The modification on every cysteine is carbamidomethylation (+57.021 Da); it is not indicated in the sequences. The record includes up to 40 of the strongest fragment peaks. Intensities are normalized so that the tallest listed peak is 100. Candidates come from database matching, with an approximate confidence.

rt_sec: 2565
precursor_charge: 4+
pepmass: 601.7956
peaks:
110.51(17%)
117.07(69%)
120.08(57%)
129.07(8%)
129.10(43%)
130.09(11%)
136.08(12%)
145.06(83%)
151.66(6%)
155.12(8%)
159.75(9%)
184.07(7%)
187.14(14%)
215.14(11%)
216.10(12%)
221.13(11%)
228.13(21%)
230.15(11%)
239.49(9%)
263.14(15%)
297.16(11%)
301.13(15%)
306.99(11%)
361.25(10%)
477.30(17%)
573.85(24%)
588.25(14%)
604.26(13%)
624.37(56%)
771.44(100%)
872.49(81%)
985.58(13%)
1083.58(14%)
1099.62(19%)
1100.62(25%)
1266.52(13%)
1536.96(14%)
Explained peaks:
117.07 a2
120.08 F immonium
129.10 y1-H2O
130.09 y1-NH3
136.08 Y immonium
145.06 b2
184.07 b3-H2O
187.14 internal-LT-CO
215.14 internal-LT
216.10 internal-GGT
228.13 internal-NI
230.15 y4-H2O++
263.14 internal-VY
301.13 internal-YH
477.30 y4
624.37 y5
771.44 y6
872.49 y7
985.58 y8
1099.62 y9
1100.62 y9 M+1
Best hit: SGGGTVYHDM(+15.99)GNINLTFFTTKK
Est. probability: 90%
Monoisotopic mass: 2403.1529 Da | Matched intensity: 78% | Bonds covered: 7 of 21 | Measured neutral mass: 2403.153 Da

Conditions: Origin (species): Homo sapiens. The sample was digested using trypsin. Fragmentation mode: HCD.